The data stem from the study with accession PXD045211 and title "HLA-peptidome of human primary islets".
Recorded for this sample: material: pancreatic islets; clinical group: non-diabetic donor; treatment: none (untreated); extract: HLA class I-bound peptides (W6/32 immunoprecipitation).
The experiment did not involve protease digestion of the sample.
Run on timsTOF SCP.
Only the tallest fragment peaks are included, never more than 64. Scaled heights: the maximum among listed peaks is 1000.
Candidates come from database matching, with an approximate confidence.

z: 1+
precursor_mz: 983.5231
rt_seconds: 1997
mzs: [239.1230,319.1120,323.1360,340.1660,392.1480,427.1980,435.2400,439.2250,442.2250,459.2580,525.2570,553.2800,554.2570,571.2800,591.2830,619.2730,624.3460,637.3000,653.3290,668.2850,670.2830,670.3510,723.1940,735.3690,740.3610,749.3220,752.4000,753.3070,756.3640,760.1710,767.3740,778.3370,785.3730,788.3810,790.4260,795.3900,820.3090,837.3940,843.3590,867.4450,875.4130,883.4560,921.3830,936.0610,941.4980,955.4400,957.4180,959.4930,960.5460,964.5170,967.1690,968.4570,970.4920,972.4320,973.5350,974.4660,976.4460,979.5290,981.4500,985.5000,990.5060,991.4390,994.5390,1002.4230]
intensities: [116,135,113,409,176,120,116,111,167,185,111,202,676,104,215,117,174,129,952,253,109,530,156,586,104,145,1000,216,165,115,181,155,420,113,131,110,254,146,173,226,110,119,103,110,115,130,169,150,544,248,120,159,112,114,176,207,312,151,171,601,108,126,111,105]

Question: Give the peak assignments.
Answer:
mz,ion
340.1660,internal-PNQ
439.2250,internal-PNQV
442.2250,y4-NH3+
459.2580,y4+
525.2570,b5+
553.2800,internal-PNQVN
653.3290,b6+
670.3510,y6+
735.3690,b7-NH3+
752.4000,b7+
767.3740,y7-H2O+
785.3730,y7+
867.4450,y8-NH3+

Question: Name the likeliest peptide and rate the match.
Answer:
1) VVDPNQVNV [99%]

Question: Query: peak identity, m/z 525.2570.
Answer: The identity of the m/z 525.2570 peak is b5+: the first 5 residues (VVDPN), charge 1+.

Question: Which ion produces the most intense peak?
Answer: Ion b7+ is the peak at m/z 752.4000: the first 7 residues (VVDPNQV), charge 1+.